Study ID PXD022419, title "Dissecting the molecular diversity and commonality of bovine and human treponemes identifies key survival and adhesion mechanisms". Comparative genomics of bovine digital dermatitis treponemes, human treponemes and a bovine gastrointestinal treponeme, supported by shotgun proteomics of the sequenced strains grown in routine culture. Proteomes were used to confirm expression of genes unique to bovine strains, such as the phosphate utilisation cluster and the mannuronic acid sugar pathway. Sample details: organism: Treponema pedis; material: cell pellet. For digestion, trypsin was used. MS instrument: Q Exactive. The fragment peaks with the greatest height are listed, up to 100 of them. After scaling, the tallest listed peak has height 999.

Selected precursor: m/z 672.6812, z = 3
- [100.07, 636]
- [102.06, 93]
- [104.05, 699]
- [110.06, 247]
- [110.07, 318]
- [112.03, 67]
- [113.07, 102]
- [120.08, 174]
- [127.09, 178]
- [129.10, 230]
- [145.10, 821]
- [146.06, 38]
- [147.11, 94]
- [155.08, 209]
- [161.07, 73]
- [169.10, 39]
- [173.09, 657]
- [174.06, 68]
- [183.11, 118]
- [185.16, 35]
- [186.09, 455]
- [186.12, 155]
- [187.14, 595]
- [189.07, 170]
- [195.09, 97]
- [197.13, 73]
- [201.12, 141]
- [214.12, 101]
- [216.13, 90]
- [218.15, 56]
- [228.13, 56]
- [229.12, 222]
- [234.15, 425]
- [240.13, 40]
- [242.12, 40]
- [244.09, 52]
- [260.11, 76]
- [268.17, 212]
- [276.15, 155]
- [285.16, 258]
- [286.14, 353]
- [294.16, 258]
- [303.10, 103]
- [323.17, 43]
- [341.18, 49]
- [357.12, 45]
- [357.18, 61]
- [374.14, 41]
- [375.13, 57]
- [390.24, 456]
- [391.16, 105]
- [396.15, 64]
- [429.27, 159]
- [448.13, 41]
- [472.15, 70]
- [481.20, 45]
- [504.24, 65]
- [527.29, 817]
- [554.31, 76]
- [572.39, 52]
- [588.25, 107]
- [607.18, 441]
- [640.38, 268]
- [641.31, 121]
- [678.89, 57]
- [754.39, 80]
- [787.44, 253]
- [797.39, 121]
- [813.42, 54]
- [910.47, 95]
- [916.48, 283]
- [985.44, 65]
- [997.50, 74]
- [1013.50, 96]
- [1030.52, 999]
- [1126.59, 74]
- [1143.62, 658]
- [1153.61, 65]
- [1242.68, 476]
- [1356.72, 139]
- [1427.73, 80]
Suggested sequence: ATLDGMANVLNEFLHGVSK
P(correct): 0.99
Modified residues: none; Formula: C88H142N24O28S; Mass error: +3.5 ppm; Matched intensity: 70%; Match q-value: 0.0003
What each peak is: 102.06 = imm E, 104.05 = imm M, 110.07 = imm H, 120.08 = imm F, 129.10 = y1-H2O, 145.10 = a2, 147.11 = y1, 155.08 = b2-H2O, 161.07 = internal-GM-CO, 173.09 = b2, 186.09 = internal-AN, 186.12 = internal-NV-CO, 189.07 = internal-GM, 195.09 = internal-HG, 201.12 = internal-LD-CO, 214.12 = internal-NV, 216.13 = y2-H2O, 228.13 = internal-LN, 229.12 = internal-LD, 234.15 = y2, 244.09 = internal-NE, 260.11 = internal-GMA, 268.17 = b3-H2O, 285.16 = internal-ANV, 286.14 = internal-LDG, 294.16 = internal-HGV, 357.18 = internal-LNE, 375.13 = internal-DGMA, 390.24 = y4, 391.16 = internal-NEF, 527.29 = y5, 640.38 = y6, 787.44 = y7, 916.48 = y8, 1013.50 = y9-NH3, 1030.52 = y9, 1126.59 = y10-NH3, 1143.62 = y10, 1242.68 = y11, 1356.72 = y12